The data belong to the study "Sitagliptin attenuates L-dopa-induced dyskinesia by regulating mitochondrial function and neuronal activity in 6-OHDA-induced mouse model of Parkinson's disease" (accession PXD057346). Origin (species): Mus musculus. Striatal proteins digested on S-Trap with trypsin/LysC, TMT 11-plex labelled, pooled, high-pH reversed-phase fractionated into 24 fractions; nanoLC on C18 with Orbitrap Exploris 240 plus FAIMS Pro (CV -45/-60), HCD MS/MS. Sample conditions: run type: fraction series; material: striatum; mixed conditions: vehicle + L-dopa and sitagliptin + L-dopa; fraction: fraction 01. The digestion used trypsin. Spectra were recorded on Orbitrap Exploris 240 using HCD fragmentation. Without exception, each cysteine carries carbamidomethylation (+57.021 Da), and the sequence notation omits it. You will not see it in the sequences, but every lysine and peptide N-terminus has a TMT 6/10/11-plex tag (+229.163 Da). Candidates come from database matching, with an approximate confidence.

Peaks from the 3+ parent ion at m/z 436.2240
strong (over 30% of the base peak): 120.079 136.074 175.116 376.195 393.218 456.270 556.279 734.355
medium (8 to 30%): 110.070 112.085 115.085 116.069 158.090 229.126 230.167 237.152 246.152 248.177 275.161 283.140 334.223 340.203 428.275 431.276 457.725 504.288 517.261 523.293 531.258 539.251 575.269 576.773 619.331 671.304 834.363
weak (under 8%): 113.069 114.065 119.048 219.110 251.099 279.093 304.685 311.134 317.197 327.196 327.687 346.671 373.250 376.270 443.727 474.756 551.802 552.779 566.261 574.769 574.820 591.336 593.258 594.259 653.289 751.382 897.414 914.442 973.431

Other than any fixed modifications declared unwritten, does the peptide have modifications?
No modification to report.

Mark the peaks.
175.116 = y1; 246.152 = y2; 393.218 = y3; 556.279 = y4; 671.304 = y5; 834.363 = y6; 317.197 = b1; 237.152 = b2++; 751.382 = b4; 376.195 = b4++; 914.442 = b5; 457.725 = b5++; 531.258 = b6++; 158.090 = y1-NH3; 229.126 = y2-NH3; 539.251 = y4-NH3; 653.289 = y5-H2O; 973.431 = y7-NH3; 456.270 = b2-NH3; 619.331 = b3-NH3; 734.355 = b4-NH3; 897.414 = b5-NH3; 219.110 = internal FA; 251.099 = internal YD-CO; 279.093 = internal YD; 283.140 = internal YF-CO; 311.134 = internal YF; 112.085 = immonium R-NH3; 120.079 = immonium F; 136.074 = immonium Y; 230.167 = whole tag

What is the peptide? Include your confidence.
SRYDYFAR
Match confidence: 99%